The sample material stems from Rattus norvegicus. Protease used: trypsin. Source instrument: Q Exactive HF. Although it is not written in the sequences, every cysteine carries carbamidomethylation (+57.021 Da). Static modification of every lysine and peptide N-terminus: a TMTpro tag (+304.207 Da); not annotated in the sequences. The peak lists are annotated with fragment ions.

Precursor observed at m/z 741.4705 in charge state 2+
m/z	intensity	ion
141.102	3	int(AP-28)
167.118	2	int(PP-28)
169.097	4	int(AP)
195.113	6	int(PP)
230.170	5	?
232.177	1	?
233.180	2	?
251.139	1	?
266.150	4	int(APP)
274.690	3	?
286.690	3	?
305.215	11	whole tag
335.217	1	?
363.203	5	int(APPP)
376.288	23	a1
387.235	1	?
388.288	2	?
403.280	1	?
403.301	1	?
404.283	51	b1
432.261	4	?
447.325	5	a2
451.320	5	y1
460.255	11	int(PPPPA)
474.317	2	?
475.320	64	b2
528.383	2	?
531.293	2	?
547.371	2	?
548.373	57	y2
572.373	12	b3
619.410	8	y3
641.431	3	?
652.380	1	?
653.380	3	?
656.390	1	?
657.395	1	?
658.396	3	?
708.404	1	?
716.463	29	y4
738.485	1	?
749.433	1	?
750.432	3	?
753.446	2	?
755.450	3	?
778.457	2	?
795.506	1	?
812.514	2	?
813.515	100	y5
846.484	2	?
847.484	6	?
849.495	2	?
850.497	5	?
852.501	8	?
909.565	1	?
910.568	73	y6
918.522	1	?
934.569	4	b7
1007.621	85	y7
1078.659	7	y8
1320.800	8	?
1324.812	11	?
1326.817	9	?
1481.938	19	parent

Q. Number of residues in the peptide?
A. 9 residues.

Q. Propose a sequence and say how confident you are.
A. VAPPPPAPK (confident)

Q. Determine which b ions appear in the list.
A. b1, b2, b3 and b7.

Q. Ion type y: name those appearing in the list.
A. y1, y2, y3, y4, y5, y6, y7 and y8.